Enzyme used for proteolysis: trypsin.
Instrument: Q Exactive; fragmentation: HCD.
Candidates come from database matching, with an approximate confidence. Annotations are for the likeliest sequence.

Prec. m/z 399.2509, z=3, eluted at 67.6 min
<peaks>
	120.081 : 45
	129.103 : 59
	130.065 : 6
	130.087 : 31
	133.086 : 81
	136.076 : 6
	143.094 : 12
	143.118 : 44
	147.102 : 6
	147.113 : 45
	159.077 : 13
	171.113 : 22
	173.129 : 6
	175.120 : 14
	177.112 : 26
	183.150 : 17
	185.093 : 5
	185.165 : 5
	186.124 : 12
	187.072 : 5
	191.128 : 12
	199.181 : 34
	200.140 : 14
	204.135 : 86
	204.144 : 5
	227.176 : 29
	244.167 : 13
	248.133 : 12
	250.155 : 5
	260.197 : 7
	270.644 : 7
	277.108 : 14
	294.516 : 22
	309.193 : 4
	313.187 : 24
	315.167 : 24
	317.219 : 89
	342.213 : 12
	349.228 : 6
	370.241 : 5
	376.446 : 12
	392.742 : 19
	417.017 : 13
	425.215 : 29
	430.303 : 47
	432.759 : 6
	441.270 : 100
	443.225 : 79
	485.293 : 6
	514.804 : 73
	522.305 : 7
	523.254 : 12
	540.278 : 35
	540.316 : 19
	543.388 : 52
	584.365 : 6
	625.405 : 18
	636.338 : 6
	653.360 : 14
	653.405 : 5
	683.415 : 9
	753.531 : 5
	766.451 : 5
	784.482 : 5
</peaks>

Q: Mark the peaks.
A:
147.11: y1 +K
204.14: y2 +G
317.22: y3 +I
430.30: y4 +I
543.39: y5 +L
753.53: y7 +PL
187.07: b2 +N[+0.9840]A
315.17: b3 +K
443.23: b4 +Q
540.28: b5 +P
270.64: b5 2+
653.36: b6 +L
766.45: b7 +L
129.10: y1-H2O
130.09: y1-NH3
186.12: y2-H2O
425.22: b4-H2O
523.25: b5-NH3
636.34: b6-NH3
159.08: a2

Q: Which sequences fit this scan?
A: {"N[+0.9840]AKQPLLIIGK": "98%"}

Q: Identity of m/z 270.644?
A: m/z 270.644 is labelled b5 2+, which refers to the first 5 residues (NAKQP), charge 2+.

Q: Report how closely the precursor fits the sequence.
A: Expected m/z 399.2518; deviation -2.3 ppm.

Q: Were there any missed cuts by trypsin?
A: No cut occurred after K3, so the count is 1.